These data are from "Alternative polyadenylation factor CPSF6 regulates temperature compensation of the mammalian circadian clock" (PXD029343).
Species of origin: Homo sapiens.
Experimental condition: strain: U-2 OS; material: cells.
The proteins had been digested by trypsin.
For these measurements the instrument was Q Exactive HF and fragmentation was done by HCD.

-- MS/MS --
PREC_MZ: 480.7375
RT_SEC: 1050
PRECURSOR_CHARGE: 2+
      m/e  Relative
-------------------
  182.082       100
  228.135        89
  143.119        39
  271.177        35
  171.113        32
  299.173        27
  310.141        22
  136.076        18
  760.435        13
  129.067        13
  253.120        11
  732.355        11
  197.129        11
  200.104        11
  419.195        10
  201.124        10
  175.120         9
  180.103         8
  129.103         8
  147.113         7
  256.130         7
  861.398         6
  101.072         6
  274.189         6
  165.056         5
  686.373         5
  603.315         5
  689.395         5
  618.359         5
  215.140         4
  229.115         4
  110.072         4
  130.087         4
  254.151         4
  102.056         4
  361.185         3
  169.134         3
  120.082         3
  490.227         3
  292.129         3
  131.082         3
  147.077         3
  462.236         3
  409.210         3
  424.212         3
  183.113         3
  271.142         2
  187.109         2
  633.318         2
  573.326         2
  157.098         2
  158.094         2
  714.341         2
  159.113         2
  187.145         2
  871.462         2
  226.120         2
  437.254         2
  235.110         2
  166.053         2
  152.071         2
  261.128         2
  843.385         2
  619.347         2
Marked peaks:
y1 +R: 175.120
y3 +GE: 361.185
y4 +E: 490.227
y5 +L: 603.315
y6 +E: 732.355
y7 +E: 861.398
y1-NH3: 158.094
y6-H2O: 714.341
y7-H2O: 843.385
a2: 201.124
immonium E: 102.056
Proposed peptide: VEELEGER
Probability correct: 0.90
Modifications: none
Monoisotopic mass: 959.4560 Da
Bonds covered: 6 of 7
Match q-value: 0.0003
Protein: Mitotic spindle assembly checkpoint protein MAD1 (MAD1L1, Q9Y6D9)
Residues: 505-512
Precursor neutral mass: 959.460 Da